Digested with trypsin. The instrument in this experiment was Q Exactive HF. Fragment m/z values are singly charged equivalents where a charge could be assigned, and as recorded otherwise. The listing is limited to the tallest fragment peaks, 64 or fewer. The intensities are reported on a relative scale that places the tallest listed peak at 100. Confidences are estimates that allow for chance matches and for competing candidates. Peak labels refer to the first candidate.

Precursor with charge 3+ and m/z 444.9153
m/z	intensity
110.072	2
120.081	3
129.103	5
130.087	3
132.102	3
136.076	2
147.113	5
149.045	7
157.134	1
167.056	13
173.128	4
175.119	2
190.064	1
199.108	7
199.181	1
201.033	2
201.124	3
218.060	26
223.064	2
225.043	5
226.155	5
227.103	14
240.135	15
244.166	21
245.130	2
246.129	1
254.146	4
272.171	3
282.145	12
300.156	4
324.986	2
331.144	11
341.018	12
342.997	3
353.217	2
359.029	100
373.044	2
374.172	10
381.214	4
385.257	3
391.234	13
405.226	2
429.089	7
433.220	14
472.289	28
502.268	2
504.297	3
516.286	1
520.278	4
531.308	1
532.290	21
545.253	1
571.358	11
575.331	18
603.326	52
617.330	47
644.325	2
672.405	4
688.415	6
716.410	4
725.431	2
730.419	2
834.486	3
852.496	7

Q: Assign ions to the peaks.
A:
- 147.113: y1 +K
- 244.166: y2 +P
- 391.234: y3 +F
- 520.278: y4 +E
- 617.330: y5 +P
- 730.419: y6 +L
- 433.220: b3 +RFE
- 532.290: b4 +V
- 603.326: b5 +A
- 716.410: b6 +L
- 129.103: y1-H2O
- 130.087: y1-NH3
- 226.155: y2-H2O
- 502.268: y4-H2O
- 405.226: a3
- 504.297: a4
- 575.331: a5
- 688.415: a6
- 282.145: internal EVA-H2O
- 300.156: internal EVA
- 374.172: internal PEF
- 120.081: Imm-F

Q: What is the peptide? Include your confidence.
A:
  RFEVALPEFPK	99%

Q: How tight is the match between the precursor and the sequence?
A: The m/z should be 444.9152 in theory, so the error is +0.2 ppm.

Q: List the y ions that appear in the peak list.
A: y1, y2, y3, y4, y5 and y6.

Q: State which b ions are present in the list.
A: b3, b4, b5 and b6.

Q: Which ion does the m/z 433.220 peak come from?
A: Peak at m/z 433.220, assigned b3: the first 3 residues (RFE), charge 1+.